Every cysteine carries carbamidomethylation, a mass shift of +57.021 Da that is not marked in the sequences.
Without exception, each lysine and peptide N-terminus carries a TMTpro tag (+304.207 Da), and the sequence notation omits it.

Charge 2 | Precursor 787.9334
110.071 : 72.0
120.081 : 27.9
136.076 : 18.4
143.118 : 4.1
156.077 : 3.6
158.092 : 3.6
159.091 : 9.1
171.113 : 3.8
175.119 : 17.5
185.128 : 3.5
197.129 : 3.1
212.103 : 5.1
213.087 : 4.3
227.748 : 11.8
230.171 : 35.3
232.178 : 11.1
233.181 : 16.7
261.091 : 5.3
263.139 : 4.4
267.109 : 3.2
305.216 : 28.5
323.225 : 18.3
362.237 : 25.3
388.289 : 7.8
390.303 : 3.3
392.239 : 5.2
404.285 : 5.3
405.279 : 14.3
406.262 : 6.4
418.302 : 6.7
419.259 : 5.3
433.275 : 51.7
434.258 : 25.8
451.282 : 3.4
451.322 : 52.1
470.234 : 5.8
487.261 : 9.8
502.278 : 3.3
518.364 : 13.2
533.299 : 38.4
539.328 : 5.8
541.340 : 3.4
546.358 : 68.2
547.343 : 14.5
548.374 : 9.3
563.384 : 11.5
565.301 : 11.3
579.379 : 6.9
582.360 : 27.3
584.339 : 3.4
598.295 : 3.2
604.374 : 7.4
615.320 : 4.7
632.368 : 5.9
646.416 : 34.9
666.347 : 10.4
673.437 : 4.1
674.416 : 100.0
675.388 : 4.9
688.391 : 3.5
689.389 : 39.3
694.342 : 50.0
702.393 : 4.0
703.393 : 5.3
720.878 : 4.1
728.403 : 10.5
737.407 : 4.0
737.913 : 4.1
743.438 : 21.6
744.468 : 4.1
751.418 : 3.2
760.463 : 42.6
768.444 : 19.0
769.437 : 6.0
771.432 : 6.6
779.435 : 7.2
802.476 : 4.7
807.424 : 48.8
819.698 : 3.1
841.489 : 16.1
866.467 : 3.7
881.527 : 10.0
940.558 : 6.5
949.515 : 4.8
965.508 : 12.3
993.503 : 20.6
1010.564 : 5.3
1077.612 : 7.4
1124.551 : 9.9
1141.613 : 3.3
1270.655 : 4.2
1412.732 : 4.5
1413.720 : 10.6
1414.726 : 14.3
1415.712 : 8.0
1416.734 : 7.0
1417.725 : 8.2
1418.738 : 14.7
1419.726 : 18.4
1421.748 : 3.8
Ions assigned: y1 = 451.322; b3 = 694.342; b4 = 807.424; cleaved tag = 305.216; y2 = 582.360; b1 = 434.258; b5 = 993.503; y3 = 768.444; a5 = 965.508; b2 = 565.301; a3 = 666.347; y4 = 881.527; b6 = 1124.551; imm W = 159.091; a4 = 779.435; a1 = 406.262; y5 = 1010.564; y6 = 1141.613; y3-NH3 = 751.418
Potential peptides:
  EMELWMK (almost certain, 99%)
Mods: only the fixed ones
Chemical formula: C59[13C]14H117N11[15N]4O18S2
Mass error: +1.8 ppm
Matched intensity: 25%
Cleavages seen: 6 of 6
From protein: Pleckstrin homology domain-containing family A member 5 (PLEKHA5, Q9HAU0)
Order taken from the database: none

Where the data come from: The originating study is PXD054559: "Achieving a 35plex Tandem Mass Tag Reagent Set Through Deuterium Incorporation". Organism(s): Homo sapiens. Sample conditions: material: cells. The enzyme used for digestion was trypsin. Which fragmentation method? HCD.